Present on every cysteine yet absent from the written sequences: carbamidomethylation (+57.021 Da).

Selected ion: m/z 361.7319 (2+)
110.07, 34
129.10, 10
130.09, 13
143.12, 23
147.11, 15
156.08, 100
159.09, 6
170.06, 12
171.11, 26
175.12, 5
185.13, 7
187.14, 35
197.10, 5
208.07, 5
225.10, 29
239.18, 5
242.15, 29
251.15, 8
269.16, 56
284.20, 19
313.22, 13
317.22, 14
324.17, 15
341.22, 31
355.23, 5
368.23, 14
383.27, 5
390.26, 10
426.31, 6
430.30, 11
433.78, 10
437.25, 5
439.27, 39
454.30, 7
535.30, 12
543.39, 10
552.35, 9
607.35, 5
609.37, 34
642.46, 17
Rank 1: LGLAVIH (50%) / LGIAVIH (50%)
I/L variants: identical fragment masses.
Peak identities (first sequence):
ion	m/z
imm(H)	110.07
a2	143.12
y1	156.08
b2	171.11
int(LA)	185.13
int(GLA)	242.15
y2-18	251.15
y2	269.16
b3	284.20
int(GLAV)	341.22
b4	355.23
y3	368.23
a5	426.31
y4	439.27
b5	454.30
y5	552.35
y6	609.37

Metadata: The sample comes from Homo sapiens. The fragmentation method was HCD.